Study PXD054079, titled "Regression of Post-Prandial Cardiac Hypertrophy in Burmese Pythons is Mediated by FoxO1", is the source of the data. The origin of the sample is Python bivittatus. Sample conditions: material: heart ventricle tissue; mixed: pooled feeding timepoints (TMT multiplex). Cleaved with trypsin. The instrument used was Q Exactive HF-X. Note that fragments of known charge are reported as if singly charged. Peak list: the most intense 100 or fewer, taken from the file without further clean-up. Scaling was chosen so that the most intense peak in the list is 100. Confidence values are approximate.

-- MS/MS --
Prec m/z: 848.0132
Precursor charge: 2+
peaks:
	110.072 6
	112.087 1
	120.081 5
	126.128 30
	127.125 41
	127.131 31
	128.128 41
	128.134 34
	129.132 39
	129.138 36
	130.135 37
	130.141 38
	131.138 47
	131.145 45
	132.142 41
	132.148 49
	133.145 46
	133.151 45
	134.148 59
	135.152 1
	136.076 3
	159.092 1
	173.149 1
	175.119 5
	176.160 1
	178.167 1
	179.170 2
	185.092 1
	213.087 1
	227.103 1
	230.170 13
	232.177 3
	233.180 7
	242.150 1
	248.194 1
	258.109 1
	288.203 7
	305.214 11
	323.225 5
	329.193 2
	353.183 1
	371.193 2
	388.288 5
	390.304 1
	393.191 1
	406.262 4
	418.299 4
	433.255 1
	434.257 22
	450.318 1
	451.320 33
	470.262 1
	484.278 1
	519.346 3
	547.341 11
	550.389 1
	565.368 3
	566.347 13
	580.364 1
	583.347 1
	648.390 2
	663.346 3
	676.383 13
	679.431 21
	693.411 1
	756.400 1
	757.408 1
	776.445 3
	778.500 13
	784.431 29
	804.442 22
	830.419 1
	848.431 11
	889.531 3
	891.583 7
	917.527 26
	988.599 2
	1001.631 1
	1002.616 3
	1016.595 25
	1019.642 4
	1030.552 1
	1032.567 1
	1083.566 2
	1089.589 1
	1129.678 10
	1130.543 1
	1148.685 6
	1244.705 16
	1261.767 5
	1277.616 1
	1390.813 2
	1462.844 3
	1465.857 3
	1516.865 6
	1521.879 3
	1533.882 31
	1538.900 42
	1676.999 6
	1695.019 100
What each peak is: 451.320 y1; 566.347 y2; 679.431 y3; 778.500 y4; 891.583 y5; 1019.642 y6; 1148.685 y7; 1261.767 y8; 434.257 b1; 547.341 b2; 676.383 b3; 804.442 b4; 917.527 b5; 1016.595 b6; 1129.678 b7; 1244.705 b8; 1001.631 y6-H2O; 1002.616 y6-NH3; 406.262 a1; 519.346 a2; 648.390 a3; 776.445 a4; 889.531 a5; 988.599 a6; 1695.019 p; 242.150 internal QL; 258.109 internal EQ; 353.183 internal IEQ-H2O; 371.193 internal IEQ; 470.262 internal EQLV; 484.278 internal IEQL; 305.214 whole tag; 126.128 tag reporter; 127.125 tag reporter; 127.131 tag reporter; 128.128 tag reporter; 128.134 tag reporter; 129.132 tag reporter; 129.138 tag reporter; 130.135 tag reporter; 130.141 tag reporter; 131.138 tag reporter; 131.145 tag reporter; 132.142 tag reporter; 132.148 tag reporter; 133.145 tag reporter; 133.151 tag reporter; 134.148 tag reporter; 135.152 tag reporter
Suggested sequence: [TMTpro]-EIEQLVLDK[TMTpro]
Confidence: 99%
Modified residues: a TMTpro tag on the N-terminus and a TMTpro tag on K9
Calculated mass: 1694.0111 Da
Error: +0.4 ppm
Explained intensity: 82%
Backbone bonds with an ion: 8 of 8
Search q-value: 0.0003
From protein: Synapse-associated protein 1 (SYAP1, A0A9F5J150)
Protein positions: 326-334
Precursor neutral mass: 1694.012 Da